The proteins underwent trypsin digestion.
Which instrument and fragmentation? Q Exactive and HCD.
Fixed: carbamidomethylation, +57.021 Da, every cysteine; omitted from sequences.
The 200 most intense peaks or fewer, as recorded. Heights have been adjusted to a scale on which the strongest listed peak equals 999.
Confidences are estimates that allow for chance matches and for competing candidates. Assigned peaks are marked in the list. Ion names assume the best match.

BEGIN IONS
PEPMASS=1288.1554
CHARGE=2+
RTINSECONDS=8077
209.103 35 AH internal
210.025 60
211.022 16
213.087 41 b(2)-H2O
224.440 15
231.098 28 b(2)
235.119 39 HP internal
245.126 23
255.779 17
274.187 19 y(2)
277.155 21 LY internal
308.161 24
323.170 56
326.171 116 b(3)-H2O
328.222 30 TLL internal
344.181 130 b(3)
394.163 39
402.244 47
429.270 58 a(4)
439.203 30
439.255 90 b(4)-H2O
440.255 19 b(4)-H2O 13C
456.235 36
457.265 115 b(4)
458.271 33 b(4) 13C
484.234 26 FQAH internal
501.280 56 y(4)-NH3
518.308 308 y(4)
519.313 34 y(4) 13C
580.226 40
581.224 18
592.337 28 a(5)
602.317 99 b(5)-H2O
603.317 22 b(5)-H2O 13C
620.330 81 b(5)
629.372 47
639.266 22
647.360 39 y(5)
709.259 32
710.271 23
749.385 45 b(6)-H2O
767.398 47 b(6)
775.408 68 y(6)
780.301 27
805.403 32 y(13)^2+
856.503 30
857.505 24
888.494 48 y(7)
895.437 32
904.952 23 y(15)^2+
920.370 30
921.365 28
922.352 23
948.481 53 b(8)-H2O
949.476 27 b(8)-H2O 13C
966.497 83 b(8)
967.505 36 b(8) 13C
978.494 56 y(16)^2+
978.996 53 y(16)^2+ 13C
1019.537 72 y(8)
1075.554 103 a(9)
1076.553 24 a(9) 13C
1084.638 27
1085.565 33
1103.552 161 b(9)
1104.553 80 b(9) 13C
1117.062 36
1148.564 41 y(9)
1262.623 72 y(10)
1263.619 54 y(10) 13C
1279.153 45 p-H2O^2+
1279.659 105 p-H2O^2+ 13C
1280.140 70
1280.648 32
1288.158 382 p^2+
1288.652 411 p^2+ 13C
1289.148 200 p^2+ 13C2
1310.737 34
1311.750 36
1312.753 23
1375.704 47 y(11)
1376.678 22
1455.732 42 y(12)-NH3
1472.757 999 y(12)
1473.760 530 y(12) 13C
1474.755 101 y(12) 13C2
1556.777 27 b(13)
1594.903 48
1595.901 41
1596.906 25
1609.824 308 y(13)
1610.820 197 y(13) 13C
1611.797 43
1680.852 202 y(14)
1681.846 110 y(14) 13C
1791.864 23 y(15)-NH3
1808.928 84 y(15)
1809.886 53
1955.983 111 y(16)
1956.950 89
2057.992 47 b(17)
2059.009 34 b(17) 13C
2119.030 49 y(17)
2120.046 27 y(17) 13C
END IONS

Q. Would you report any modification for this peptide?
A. Negative.

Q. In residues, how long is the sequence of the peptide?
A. A total of 21 residues.

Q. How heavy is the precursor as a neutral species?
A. Mass (neutral) 2574.296 Da, computed as (m/z − 1.00728) × 2.

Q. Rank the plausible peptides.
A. ETLLYFQAHPINEMIQEPFVR, probability 99%

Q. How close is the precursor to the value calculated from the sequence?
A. Referenced to the computed m/z of 1288.1543, the error is +0.8 ppm.

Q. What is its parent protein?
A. Uncharacterized protein (LtaPh_1912651, A0A640KEC3, Leishmania tarentolae), residues 491 to 511 (not unique: other genes encoding it, 5).

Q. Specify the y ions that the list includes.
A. y2, y4, y5, y6, y7, y8, y9, y10, y11, y12, y13, y14, y15, y16 and y17.

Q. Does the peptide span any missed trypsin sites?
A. None were missed.